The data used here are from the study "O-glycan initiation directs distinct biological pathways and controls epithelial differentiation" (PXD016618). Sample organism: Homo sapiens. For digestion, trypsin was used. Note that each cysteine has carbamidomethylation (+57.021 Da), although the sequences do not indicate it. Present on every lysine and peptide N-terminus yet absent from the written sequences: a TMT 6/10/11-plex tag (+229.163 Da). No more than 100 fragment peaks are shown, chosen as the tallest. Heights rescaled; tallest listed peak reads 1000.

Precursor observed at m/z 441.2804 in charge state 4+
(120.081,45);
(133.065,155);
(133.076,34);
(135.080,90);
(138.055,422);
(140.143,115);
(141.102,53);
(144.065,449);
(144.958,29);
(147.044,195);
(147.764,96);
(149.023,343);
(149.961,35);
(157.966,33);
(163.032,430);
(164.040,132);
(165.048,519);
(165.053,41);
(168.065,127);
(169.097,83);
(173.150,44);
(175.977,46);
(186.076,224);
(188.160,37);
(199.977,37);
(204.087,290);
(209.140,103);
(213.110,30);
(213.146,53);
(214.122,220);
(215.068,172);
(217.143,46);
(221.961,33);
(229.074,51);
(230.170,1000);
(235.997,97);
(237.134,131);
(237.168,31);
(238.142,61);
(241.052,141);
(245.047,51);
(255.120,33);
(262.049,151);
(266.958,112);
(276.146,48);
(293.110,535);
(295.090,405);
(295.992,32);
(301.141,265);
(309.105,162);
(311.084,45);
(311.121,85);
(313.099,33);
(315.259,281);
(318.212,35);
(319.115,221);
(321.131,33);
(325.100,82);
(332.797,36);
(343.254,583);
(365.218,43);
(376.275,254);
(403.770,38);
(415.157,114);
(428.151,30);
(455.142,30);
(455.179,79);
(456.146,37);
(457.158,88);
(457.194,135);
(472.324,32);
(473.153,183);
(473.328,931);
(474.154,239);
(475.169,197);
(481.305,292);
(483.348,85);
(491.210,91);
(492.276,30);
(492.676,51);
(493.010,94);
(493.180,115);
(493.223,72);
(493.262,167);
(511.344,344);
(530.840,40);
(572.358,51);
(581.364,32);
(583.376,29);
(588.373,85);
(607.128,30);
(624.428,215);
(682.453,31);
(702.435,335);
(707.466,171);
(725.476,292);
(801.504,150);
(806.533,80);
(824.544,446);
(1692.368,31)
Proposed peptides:
1) LPALTVHVTQPK - 99%
Formula: C76[13C]8H142N18[15N]2O20
Calculated mass: 1761.0918 Da
Error: +0.4 ppm
Backbone bonds with an ion: 10 of 11
Protein: Prosaposin (PSAP, P07602)
Residues: 393-404
Species: Homo sapiens
Precursor neutral mass: 1761.092 Da
Fragment ions: 230.170 -> intact tag; 237.168 -> y(2)²⁺; 315.259 -> a(1); 343.254 -> b(1); 376.275 -> y(1); 473.328 -> y(2); 481.305 -> b(7)²⁺; 483.348 -> a(3); 511.344 -> b(3); 530.840 -> b(8)²⁺; 572.358 -> b(9)-H2O²⁺; 581.364 -> b(9)²⁺; 583.376 -> y(3)-H2O; 624.428 -> b(4); 702.435 -> y(4); 707.466 -> b(5)-H2O; 725.476 -> b(5); 801.504 -> y(5); 806.533 -> b(6)-H2O; 824.544 -> b(6)